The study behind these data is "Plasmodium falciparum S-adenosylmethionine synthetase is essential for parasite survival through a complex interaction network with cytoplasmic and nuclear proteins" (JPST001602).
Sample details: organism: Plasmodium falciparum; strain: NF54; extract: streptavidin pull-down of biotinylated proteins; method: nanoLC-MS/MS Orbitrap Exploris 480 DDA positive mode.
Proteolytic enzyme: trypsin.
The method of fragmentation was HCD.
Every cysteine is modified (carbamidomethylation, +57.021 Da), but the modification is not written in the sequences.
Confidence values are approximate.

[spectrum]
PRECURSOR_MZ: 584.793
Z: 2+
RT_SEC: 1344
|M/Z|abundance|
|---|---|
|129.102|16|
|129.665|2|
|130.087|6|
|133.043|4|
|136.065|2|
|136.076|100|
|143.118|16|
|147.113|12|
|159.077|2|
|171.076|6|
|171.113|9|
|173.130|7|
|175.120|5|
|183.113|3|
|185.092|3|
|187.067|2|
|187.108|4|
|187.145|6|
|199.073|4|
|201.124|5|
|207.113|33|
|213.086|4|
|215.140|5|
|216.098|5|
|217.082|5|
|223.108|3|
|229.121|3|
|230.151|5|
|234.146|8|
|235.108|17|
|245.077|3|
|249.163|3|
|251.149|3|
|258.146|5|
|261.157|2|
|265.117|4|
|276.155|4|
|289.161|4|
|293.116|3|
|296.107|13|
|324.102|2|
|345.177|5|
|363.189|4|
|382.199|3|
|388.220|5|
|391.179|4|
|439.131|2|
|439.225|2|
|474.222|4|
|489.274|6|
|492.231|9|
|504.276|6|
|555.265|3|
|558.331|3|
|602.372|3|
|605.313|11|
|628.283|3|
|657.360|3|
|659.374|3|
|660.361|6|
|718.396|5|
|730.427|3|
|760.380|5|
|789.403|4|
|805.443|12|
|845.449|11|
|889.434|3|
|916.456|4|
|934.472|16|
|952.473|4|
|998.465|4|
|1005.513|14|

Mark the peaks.
| m/z | ion |
|---|---|
| 129.10 | y1-18 |
| 130.09 | y1-17 |
| 136.08 | immonium Y |
| 147.11 | y1 |
| 173.13 | int. SL-28 |
| 183.11 | int. SL-18 |
| 199.07 | int. ES-18 |
| 201.12 | int. SL |
| 207.11 | a2 |
| 217.08 | int. ES |
| 234.15 | y2 |
| 235.11 | b2 |
| 345.18 | y3-18 |
| 363.19 | y3 |
| 474.22 | y4-18 |
| 492.23 | y4 |
| 605.31 | y5 |
| 718.40 | y6 |
| 916.46 | y8-18 |
| 934.47 | y8 |
| 1005.51 | y9 |

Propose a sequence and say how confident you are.
1) YAESLIEESK, probability 99%

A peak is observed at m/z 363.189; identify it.
m/z 363.189: y3, the last 3 residues (ESK), charge 1+.

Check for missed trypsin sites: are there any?
None.

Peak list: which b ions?
b2.

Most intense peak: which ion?
The ion immonium Y gives the peak at m/z 136.076; it corresponds to the immonium ion of tyrosine.